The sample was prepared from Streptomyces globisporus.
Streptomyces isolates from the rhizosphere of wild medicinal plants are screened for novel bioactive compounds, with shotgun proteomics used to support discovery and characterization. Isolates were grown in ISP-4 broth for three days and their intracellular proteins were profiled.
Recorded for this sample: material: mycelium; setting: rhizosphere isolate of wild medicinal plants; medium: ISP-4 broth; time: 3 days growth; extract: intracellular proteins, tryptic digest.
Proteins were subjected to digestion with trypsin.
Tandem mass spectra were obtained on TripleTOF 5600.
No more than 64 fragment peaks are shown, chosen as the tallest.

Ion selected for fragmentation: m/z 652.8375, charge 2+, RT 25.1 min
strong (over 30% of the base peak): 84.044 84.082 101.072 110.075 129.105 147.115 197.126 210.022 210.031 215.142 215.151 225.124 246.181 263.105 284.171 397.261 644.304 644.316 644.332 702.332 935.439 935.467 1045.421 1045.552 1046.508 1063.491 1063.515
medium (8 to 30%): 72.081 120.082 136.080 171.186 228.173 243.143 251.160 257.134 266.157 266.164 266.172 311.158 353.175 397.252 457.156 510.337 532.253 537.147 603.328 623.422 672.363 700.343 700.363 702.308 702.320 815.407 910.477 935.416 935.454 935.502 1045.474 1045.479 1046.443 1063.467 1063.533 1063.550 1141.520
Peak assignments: 147.115: y1; 246.181: y2; 702.332: y6; 815.407: y7; 263.105: b2; 228.173: y2-H2O; 1141.520: b10-NH3; 644.332: precursor-NH3^2; 72.081: immonium V; 84.044: immonium E-H2O; 84.082: immonium K-NH3; 120.082: immonium F
Rank 1: FDVKIPDEDVK
Confidence: 99%
Modifications: none
Formula: C59H93N13O20
Calculated monoisotopic mass: 1303.6660 Da
Error: -4.2 ppm
Matched intensity: 20%
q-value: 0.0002
From protein: Acyl carrier protein (acpP, A0A2U8NSV4)
Protein positions: 55-65
Taxon: Streptomyces globisporus
Measured neutral mass: 1303.660 Da
Residues whose order the peaks leave open: F1-D2, V3-K4, P6-D9